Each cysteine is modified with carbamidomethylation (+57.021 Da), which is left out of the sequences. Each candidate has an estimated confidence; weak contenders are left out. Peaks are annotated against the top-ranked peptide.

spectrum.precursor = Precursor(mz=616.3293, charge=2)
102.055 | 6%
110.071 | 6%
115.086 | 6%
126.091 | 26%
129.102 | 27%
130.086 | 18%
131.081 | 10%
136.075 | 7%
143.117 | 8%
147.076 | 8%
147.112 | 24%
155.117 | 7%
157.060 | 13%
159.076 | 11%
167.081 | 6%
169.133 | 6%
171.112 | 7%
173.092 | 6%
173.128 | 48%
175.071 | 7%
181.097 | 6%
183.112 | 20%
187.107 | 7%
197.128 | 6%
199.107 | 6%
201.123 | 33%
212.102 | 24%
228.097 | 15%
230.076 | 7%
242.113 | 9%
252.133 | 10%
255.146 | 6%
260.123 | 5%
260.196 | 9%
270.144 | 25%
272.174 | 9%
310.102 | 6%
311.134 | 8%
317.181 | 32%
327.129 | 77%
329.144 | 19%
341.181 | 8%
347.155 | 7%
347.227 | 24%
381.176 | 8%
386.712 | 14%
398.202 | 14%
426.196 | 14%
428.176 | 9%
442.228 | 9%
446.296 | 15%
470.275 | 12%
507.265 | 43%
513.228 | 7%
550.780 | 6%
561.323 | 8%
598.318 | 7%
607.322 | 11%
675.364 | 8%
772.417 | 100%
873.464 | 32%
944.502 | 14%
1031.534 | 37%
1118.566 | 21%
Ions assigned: y1 at 147.112 | y2 at 260.196 | y3 at 347.227 | y4 at 446.296 | y5 at 561.323 | y6 at 675.364 | y7 at 772.417 | y7²⁺ at 386.712 | y8 at 873.464 | y9 at 944.502 | y10 at 1031.534 | y11 at 1118.566 | b2 at 201.123 | y1-H2O at 129.102 | y1-NH3 at 130.086 | y10-H2O²⁺ at 507.265 | y11-H2O²⁺ at 550.780 | b2-H2O at 183.112 | b3-H2O at 270.144 | b4-H2O at 341.181 | b5-H2O at 442.228 | a2 at 173.128 | p-H2O²⁺ at 607.322 | int. SA-CO at 131.081 | int. SS-CO at 147.076 | int. SS-H2O at 157.060 | int. SA at 159.076 | int. TP-CO at 171.112 | int. AT at 173.092 | int. SS at 175.071 | int. TP-H2O at 181.097 | int. VS at 187.107 | int. TP at 199.107 | int. PN at 212.102 | int. ND at 230.076 | int. SAT-H2O at 242.113 | int. SAT at 260.123 | int. PND at 327.129 | int. NDV at 329.144 | int. SSAT at 347.155 | int. PNDV at 426.196 | int. TPND at 428.176 | int. PNDVS at 513.228
Proposed peptide: ISSATPNDVSLK
Match confidence: confident
Formula: C52H90N14O20 | Intensity explained: 79% | Backbone bonds with an ion: 11 of 11 | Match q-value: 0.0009

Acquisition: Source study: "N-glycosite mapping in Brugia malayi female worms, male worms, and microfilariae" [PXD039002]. The origin of the sample is Brugia malayi. Recorded for this sample: material: microfilariae; time: microfilariae; treatment: PNGase F deglycosylation in 18O water; extract: total tryptic peptides (no enrichment). The proteins had been digested by trypsin. Instrument: Q Exactive; fragmentation: HCD.